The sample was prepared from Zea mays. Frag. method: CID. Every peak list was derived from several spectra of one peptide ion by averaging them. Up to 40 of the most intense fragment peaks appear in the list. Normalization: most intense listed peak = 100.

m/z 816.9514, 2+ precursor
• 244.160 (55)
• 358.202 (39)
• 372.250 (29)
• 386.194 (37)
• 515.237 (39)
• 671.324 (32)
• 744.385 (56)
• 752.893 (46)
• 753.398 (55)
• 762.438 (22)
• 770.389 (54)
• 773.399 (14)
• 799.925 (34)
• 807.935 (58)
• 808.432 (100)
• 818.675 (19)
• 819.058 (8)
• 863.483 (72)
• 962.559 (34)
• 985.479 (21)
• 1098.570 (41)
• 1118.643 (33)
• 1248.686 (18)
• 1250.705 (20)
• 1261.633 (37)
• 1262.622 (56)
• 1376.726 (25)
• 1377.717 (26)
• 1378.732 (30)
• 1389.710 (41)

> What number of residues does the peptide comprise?
It contains 14 residues.

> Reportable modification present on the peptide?
No.

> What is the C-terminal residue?
Lysine [K].

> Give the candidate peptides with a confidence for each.
KQEEGVVTNLYKPK
ID confidence: high, 99%
Close rivals: n/a

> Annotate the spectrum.
y2 (244.16), y3 (372.25), y6 (762.44), y7 (863.48), y8 (962.56), y10 (1118.64), y12 (1376.73), y13^2 (752.89), b3 (386.19), b4 (515.24), b6 (671.32), b7 (770.39), b9 (985.48), b10 (1098.57), b11 (1261.63), b12 (1389.71), y13-17^2 (744.39), a3 (358.20), precursor-18^2 (807.94), precursor-17^2 (808.43), y13^2+i (753.40), b11+i (1262.62), y12+i (1377.72), y12+2i (1378.73)

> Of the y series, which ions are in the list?
y2, y3, y6, y7, y8, y10, y12 and y13.

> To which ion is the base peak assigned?
You are looking at precursor-17^2 at m/z 808.432, which corresponds to the whole peptide after loss of ammonia.

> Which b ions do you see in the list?
b3, b4, b6, b7, b9, b10, b11 and b12.